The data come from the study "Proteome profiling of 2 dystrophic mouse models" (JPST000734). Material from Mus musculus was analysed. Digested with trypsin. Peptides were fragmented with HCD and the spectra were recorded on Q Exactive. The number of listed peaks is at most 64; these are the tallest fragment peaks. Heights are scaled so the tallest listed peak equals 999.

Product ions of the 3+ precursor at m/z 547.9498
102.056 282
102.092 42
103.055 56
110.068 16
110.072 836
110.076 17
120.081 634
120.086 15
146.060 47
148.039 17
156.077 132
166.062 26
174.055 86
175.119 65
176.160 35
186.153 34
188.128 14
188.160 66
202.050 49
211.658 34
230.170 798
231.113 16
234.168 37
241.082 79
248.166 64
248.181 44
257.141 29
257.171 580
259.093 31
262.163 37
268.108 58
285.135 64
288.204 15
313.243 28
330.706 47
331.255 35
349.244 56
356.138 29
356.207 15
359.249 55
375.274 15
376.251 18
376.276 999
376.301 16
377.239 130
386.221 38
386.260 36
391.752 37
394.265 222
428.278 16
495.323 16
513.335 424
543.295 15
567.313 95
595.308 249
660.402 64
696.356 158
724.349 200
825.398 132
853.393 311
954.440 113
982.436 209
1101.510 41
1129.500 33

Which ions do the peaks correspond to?
102.056 imm(E), 110.072 imm(H), 120.081 imm(F), 230.170 cleaved tag, 241.082 int(EE-H2O), 257.141 int(FH-CO), 257.171 y2++, 259.093 int(EE), 285.135 int(FH), 330.706 y3++, 349.244 a1, 359.249 y1-NH3, 376.276 y1, 377.239 b1, 386.221 y4-H2O++, 495.323 y2-H2O, 513.335 y2, 567.313 a2, 595.308 b2, 660.402 y3, 696.356 a3, 724.349 b3, 825.398 a4, 853.393 b4, 954.440 a5, 982.436 b5, 1101.510 a6, 1129.500 b6

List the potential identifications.
(+229.16)-FW(+31.99)EEEFHK(+229.16) (fairly high)